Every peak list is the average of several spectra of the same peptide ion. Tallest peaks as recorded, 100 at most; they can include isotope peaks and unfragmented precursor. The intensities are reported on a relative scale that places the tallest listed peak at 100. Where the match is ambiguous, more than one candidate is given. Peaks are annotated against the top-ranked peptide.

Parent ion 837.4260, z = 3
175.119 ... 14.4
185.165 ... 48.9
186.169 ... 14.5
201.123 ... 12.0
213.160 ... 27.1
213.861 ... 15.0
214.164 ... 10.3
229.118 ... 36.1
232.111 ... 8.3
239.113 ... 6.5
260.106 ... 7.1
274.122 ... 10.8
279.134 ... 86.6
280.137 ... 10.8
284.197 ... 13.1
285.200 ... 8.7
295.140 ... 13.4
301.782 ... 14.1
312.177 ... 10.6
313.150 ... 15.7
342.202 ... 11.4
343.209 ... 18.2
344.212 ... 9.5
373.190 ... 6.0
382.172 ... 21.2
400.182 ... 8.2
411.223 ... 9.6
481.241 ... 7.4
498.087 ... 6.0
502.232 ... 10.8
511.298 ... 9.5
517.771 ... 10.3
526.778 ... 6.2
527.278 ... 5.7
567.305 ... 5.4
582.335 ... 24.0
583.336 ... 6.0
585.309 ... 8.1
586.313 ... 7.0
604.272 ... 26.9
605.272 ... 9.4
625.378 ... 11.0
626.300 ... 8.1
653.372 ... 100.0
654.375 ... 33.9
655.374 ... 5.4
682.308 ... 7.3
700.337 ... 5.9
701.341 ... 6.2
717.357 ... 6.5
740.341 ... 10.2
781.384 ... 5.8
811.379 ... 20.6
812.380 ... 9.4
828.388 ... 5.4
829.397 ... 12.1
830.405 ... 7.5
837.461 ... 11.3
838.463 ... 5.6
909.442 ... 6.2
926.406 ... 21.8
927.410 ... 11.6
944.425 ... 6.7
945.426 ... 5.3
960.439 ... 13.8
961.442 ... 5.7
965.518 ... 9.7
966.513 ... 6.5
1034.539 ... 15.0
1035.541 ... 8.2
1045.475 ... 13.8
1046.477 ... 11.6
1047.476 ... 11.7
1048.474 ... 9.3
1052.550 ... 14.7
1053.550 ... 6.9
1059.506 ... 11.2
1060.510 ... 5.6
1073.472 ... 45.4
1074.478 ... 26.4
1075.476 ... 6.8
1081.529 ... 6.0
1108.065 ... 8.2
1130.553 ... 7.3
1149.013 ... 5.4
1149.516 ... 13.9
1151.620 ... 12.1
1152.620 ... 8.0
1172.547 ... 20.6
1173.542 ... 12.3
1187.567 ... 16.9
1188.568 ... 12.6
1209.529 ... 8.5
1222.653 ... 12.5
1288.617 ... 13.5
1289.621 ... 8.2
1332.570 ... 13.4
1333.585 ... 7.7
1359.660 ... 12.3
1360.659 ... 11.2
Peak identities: {"279.134": "y2+ +PY", "604.272": "y5+ +HTS", "717.357": "y6+ +I", "960.439": "y8+ +NE", "1059.506": "y9+ +V", "1130.553": "y10+ +A", "1187.567": "y11+ +G", "1288.617": "y12+ +T", "1359.660": "y13+ +A", "511.298": "b5+", "582.335": "b6+ +A", "653.372": "b7+ +A", "965.518": "b10+ +PSQ", "1052.550": "b11+ +S", "526.778": "b11++", "1151.620": "b12+ +V", "1222.653": "b13+ +A", "828.388": "y7-H2O+", "1034.539": "b11-H2O+", "517.771": "b11-H2O++", "567.305": "b12-H2O++", "1108.065": "b23-NH3++", "625.378": "a7+", "295.140": "int(PSQ-H2O)", "313.150": "int(PSQ)", "400.182": "int(PSQS)", "481.241": "int(EIHT)", "280.137": "y2+ isotope", "527.278": "b11++ isotope", "583.336": "b6+ isotope", "605.272": "y5+ isotope", "654.375": "b7+ isotope", "655.374": "b7+ 2nd isotope", "961.442": "y8+ isotope", "966.513": "b10+ isotope", "1035.541": "b11-H2O+ isotope", "1053.550": "b11+ isotope", "1060.510": "y9+ isotope", "1152.620": "b12+ isotope", "1188.568": "y11+ isotope", "1289.621": "y12+ isotope", "1360.659": "y13+ isotope"}
Peptide: SRAPVAAPSQSVATGAVNEIHTSPY
ID confidence: confident
Chemical formula: C108H172N32O37 | Monoisotopic mass: 2509.2561 Da | Explained intensity: 46% | Protein match: Sulfite reductase [NADPH] flavoprotein alpha-component (cysJ, P38038) | Residues the ladder does not order: S1-V5, P8-Q10, N18-E19, H21-S23, P24-Y25

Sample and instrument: The sample originates from Escherichia coli. Precursors were fragmented using HCD.